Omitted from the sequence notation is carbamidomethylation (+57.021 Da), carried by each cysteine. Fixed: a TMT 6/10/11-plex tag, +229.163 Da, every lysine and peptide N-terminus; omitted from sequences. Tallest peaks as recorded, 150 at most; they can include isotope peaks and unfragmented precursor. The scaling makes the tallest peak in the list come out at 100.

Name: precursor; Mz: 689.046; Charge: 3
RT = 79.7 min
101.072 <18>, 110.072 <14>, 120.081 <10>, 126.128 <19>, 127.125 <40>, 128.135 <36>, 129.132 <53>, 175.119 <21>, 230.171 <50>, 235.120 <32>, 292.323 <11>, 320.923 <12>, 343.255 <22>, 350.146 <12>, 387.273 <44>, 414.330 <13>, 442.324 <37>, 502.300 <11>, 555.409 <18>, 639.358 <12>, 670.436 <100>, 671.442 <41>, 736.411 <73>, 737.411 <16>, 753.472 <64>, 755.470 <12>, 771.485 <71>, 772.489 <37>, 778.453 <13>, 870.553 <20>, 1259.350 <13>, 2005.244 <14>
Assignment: LVIDTVQAMEPHDVIR
Posterior probability: 99%
Chemical formula: C88[13C]4H154N23[15N]O27S
Explained intensity: 91%
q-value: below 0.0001
Protein match: 3'(2'),5'-bisphosphate nucleotidase 1 isoform X1 (bpnt1, A0ACD6B7E4)
Protein positions: 224-239
Protein's organism: Danio rerio
Precursor neutral mass: 2064.116 Da
Assignments: 101.07 immonium Q; 110.07 immonium H; 126.13 tag reporter; 127.13 tag reporter; 128.14 tag reporter; 129.13 tag reporter; 175.12 y1; 230.17 intact tag; 235.12 int. PH; 343.26 b1; 350.15 int. PHD; 387.27 y3; 414.33 a2; 442.32 b2; 502.30 y4; 555.41 b3; 639.36 y5; 670.44 b4; 671.44 b4 iso1; 736.41 y6; 737.41 y6 iso1; 753.47 b5-H2O; 771.49 b5; 772.49 b5 iso1; 870.55 b6

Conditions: Sample species: Danio rerio. The enzyme used for digestion was trypsin. For these measurements the instrument was Q Exactive.